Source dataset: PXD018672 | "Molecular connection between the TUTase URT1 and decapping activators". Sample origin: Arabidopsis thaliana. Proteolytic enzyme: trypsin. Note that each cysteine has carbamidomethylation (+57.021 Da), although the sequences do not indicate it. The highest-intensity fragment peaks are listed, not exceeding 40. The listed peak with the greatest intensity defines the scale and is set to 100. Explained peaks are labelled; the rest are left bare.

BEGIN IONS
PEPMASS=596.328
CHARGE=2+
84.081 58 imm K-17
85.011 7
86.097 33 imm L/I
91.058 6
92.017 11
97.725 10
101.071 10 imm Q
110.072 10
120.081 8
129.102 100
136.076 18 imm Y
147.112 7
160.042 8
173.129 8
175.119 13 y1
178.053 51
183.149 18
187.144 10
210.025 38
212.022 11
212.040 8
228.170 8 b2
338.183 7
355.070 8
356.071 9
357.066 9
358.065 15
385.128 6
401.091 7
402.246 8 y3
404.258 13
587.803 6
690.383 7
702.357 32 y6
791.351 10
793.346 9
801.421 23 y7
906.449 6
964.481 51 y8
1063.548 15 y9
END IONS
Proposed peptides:
- KVYVGQDINR: probable
- KVYVGQDLNR: unlikely
Elemental formula: C52H86N16O16
Share of listed intensity explained: 39%
Bonds covered: 6 of 9
Order not shown by the fragments: G5-D7, I8-N9